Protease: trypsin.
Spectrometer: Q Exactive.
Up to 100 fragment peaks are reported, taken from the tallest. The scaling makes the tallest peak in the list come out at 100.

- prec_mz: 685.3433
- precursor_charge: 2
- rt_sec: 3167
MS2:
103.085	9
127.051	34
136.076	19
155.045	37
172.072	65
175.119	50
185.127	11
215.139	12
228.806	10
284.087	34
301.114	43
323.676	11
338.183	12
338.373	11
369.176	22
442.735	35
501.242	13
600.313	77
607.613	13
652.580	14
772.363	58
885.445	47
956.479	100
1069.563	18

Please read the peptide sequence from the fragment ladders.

Given a precursor m/z of 685.3433 and a charge of 2+, the neutral mass equals 1368.672 Da.

y ions: C-terminus first, starting mass water plus a proton (19.018):
y1 175.119: +156.101 = R
y2 338.183: +163.064 = Y
y3 501.242: +163.059 = Y
y4 600.313: +99.071 = V
y6 772.363: +172.050 = a gap that fits D + G (order open)
y7 885.445: +113.082 = L/I
y8 956.479: +71.034 = A
y9 1069.563: +113.084 = L/I
The last y ion falls 300.12 short of MH+, which corresponds to a gap that fits H + Y, or N + W (order open)

b series, N-terminal residue first, counted from a proton (1.007):
b2 172.072: +171.065 = a gap that fits G + N (order open)
b3 301.114: +129.042 = E

Sequence with mass gaps: (171.065 Da)ELAL(172.050 Da)VYYR. L is written for L/I.

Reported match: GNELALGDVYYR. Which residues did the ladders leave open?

The gap of 171.065 is GN, calculated 171.064.
The gap of 172.050 is GD, calculated 172.048.
The peptide's calculated mass is 1368.667 Da.

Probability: 99%
Fragment ions:
m/z 956.479: y8
m/z 600.313: y4
m/z 172.072: b2
m/z 772.363: y6
m/z 175.119: y1
m/z 885.445: y7
m/z 301.114: b3
m/z 155.045: b2-NH3
m/z 284.087: b3-NH3
m/z 136.076: imm(Y)
m/z 1069.563: y9
m/z 501.242: y3
m/z 338.183: y2
m/z 185.127: int. LA